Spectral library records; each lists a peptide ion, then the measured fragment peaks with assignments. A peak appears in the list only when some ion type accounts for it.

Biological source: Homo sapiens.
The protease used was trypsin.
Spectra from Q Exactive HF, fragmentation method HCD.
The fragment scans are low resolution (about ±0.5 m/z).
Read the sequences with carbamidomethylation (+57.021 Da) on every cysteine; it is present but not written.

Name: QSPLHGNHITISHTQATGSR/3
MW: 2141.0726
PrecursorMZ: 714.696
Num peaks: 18
175.15 30 y1
198.10 21 b2-H2O
420.29 43 y4
429.21 27 y8++ or b12+++
491.27 60 y5
492.33 24 y5 isotope
546.27 20 b5-NH3
619.35 49 y6
643.34 25 b12++ or y18+++
720.40 100 y7
721.38 21 y7 isotope
857.30 40 y8
944.47 94 y9
945.48 22 y9 isotope
964.23 20 y18++
1057.54 46 y10
1158.54 82 y11
1159.55 44 y11 isotope
How sure: almost certain